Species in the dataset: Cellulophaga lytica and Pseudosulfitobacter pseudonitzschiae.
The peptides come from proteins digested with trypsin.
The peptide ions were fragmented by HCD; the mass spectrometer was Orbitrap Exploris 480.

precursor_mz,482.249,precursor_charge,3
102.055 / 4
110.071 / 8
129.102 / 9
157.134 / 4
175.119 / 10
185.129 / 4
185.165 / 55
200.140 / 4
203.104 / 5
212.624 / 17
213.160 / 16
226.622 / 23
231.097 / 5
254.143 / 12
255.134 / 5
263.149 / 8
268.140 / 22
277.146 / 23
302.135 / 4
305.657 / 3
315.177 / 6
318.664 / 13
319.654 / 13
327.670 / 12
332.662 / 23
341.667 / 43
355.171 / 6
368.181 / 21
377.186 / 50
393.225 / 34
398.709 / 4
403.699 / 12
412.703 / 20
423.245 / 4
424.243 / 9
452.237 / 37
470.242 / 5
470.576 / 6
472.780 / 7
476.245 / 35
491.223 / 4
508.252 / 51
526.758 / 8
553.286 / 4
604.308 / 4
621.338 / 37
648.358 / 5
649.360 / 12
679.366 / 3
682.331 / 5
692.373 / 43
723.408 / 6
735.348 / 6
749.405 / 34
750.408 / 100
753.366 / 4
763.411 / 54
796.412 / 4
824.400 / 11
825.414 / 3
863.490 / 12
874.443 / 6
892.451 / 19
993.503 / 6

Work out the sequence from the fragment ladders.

Precursor (3+) at m/z 482.249: neutral mass 1443.725 Da.

y ions in order from the C-terminus, measured from water plus a proton (19.018):
y1 175.119: +156.101 = R
y3 393.225: +218.106 = tentatively A + F, order unknown
y4 508.252: +115.027 = D
y5 621.338: +113.086 = L/I
y6 692.373: +71.035 = A
y7 763.411: +71.038 = A
y8 892.451: +129.040 = E
y9 993.503: +101.052 = T
Final y -> MH+: 451.23 = a gap, not read here

Take a proton (1.007) as the start and read the b series from the N-terminus:
b? 315.177: +314.170 = tentatively K + W, order unknown
b? 452.237: +137.060 = H
b? 553.286: +101.049 = T
b? 682.331: +129.045 = E
b? 753.366: +71.035 = A
b? 824.400: +71.034 = A

The steps fix [314.170 Da]HTEAALD[218.106 Da]R, where a mass stands for residues that they leave open. Mass does not tell L from I, so L stands for either.

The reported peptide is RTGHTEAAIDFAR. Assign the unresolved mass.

- RTG: calculated 314.170, observed 314.170
- FA: calculated 218.106, observed 218.106
Calculated mass 1443.722 Da; observed 1443.725 Da.

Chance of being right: 99%
Ions assigned: 763.411 [y7], 508.252 [y4], 377.186 [b7^2], 341.667 [b6^2], 692.373 [y6], 621.338 [y5], 452.237 [b4], 476.245 [precursor-18^3], 393.225 [y3], 332.662 [b6-18^2], 277.146 [b5^2], 226.622 [b4^2], 268.140 [b5-18^2], 368.181 [b7-18^2], 412.703 [b8^2], 892.451 [y8], 403.699 [b8-18^2], 824.400 [b8], 175.119 [y1], 424.243 [a4], 526.758 [b10^2], 110.071 [immonium H], 735.348 [b7-18], 993.503 [y9], 315.177 [b3], 874.443 [y8-18], 231.097 [int(TE)], 682.331 [b6], 203.104 [int(TE-28)], 604.308 [y5-17], 302.135 [int(TEA)], 491.223 [y4-17], 157.134 [int(AI-28)], 753.366 [b7], 796.412 [a8], 185.129 [int(AI)], 553.286 [b5], 102.055 [immonium E]